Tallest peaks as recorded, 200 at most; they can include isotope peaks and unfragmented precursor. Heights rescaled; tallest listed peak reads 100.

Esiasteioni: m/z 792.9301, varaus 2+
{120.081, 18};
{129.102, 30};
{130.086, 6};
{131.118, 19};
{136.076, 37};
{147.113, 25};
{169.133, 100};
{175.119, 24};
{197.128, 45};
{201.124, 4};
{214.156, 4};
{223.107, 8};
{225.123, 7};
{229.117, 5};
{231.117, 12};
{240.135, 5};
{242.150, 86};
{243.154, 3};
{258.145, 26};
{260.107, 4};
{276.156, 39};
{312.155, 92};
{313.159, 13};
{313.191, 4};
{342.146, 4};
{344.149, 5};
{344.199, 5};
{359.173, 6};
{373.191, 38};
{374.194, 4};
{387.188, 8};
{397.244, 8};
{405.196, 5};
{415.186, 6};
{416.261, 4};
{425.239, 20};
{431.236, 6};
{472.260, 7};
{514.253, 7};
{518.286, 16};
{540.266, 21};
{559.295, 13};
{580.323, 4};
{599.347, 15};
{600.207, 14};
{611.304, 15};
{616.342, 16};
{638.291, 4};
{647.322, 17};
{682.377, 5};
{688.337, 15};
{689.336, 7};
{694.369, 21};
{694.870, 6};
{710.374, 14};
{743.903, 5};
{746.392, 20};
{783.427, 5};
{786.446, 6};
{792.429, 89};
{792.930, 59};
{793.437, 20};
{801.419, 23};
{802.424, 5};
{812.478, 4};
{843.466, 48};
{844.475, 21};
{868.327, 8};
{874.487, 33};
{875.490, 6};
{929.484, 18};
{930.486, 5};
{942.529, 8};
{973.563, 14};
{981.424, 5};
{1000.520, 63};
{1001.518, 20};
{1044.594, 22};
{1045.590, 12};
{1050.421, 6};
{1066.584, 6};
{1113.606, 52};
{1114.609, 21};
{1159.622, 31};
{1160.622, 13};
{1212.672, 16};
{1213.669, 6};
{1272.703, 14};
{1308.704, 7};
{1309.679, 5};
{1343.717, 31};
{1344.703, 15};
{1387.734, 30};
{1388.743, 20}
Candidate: LQMVIAQLEQQQR, probability 99%
Formula: C67H117N21O21S; Theoretical neutral mass: 1583.8454 Da; Mass error: +0.2 ppm; Matched intensity: 32%; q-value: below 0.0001; Source protein: Signal transducer and activator of transcription 1 (sta-1, Q9NAD6); Taxon: Caenorhabditis elegans; Observed mass: 1583.846 Da
What each peak is:
242.15  b2
1000.52  y8
792.93  prec++
1113.61  y9
373.19  b3
1343.72  y11
175.12  y1
801.42  y6
1114.61  y9 13C
1001.52  y8 13C
793.44  prec++ 13C
929.48  y7
1212.67  y10
688.34  y5
559.30  y4
472.26  b4
225.12  b2-NH3
689.34  y5 13C
359.17  int(QMV)
1213.67  y10 13C
431.24  y3
930.49  y7 13C
344.20  int(MVI)
802.42  y6 13C
214.16  a2
374.19  b3 13C
243.15  b2 13C
Probably co-isolated: PVDLDAVKVELEEK [z=2] - y1 147.11, b2 197.13, y2 276.16, b3 312.16, y3 405.20, b4 425.24, y4 518.29, b5 540.27, b6 611.30, y5 647.32, b7 710.37, y6 746.39, y7 874.49, y8 973.56, y9 1044.59, b10 1066.58, y10 1159.62, y11 1272.70, b12 1308.70, y12 1387.73

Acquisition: The analysed material came from Caenorhabditis elegans. The sample: material: whole animals, neuronal proteins labelled by TurboID; genotype: pan-neuronal pkc-1(A160E) gain of function; pan-neuronal TurboID; time: young adult; extract: streptavidin-enriched proteins, total peptides. Digestion: trypsin. Acquisition details: instrument Q Exactive HF, fragmentation HCD.